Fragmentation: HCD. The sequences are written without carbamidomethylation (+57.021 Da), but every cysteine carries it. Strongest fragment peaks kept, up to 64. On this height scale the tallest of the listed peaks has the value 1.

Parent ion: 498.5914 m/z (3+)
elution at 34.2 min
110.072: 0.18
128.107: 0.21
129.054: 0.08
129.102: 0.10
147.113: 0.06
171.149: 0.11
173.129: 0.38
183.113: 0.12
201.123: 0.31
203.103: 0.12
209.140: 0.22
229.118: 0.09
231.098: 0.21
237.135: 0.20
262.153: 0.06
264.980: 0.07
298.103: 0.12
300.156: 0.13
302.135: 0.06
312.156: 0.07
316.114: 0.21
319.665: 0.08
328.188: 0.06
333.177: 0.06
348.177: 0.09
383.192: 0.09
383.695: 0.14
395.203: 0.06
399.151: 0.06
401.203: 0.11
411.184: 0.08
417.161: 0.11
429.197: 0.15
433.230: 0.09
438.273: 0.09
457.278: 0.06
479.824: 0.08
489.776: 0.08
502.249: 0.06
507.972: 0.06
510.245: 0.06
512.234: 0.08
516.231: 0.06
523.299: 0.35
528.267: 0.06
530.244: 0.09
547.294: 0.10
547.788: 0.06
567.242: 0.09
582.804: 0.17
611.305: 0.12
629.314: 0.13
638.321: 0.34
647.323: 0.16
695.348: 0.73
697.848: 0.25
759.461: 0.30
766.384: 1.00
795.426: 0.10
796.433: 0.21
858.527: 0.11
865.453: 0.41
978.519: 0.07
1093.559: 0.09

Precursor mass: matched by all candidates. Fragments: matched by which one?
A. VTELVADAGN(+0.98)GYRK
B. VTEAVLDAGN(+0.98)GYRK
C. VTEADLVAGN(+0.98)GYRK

C, i.e. VTEADLVAGN(+0.98)GYRK.

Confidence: very high
Fragment matches: 129.102 = y1-H2O+, 147.113 = y1+, 173.129 = a2+, 183.113 = b2-H2O+, 201.123 = b2+, 203.103 = internal TE-CO, 229.118 = internal DL, 231.098 = internal TE, 262.153 = y4++, 298.103 = internal EAD-H2O, 300.156 = internal ADL, 302.135 = internal TEA, 312.156 = b3-H2O+, 316.114 = internal EAD, 319.665 = y5++, 328.188 = internal DLV, 348.177 = y6++, 383.192 = b4-H2O+, 383.695 = y7++, 401.203 = b4+, 417.161 = internal TEAD, 429.197 = internal EADL, 433.230 = y8++, 489.776 = y9++, 516.231 = b5+, 523.299 = y4+, 582.804 = y11++, 611.305 = b6-H2O+, 629.314 = b6+, 638.321 = y5+, 647.323 = y12++, 695.348 = y6+, 697.848 = y13++, 766.384 = y7+, 865.453 = y8+, 1093.559 = y10+